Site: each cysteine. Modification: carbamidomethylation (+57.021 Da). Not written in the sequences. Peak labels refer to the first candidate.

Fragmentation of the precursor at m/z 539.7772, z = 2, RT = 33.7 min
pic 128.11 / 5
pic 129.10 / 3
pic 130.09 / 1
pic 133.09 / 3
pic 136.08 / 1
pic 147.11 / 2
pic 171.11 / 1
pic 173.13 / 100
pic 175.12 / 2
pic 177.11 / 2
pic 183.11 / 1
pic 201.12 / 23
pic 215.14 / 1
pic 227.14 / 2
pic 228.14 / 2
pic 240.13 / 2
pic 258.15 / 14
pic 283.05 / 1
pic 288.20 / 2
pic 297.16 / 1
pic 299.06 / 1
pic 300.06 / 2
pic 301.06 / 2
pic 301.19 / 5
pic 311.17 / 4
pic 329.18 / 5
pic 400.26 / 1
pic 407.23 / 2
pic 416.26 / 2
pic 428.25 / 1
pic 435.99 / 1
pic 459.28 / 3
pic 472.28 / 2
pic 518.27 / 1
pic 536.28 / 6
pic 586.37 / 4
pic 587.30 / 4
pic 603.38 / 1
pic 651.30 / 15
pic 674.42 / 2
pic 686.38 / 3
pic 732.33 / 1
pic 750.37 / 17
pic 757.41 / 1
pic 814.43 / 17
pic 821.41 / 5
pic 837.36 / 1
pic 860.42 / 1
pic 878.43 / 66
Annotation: 147.11 (y1); 407.23 (y3); 536.28 (y4); 651.30 (y5); 750.37 (y6); 821.41 (y7); 878.43 (y8); 201.12 (b2); 258.15 (b3); 329.18 (b4); 428.25 (b5); 129.10 (y1-H2O); 130.09 (y1-NH3); 472.28 (y4-CH4SO); 518.27 (y4-H2O); 686.38 (y6-CH4SO); 757.41 (y7-CH4SO); 814.43 (y8-CH4SO); 860.42 (y8-H2O); 183.11 (b2-H2O); 240.13 (b3-H2O); 311.17 (b4-H2O); 173.13 (a2); 301.19 (a4); 400.26 (a5); 171.11 (int. IG); 228.14 (int. GAV)
Proposed peptide: SIGAVDEM[Oxidation]LK (very strong, 99%)
Elemental formula: C45H79N11O17S | Calculated monoisotopic mass: 1077.5376 Da | Error: +2.1 ppm | Species: Homo sapiens | Observed mass: 1077.540 Da

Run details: Species sampled: Homo sapiens. Fragmentation was done with HCD.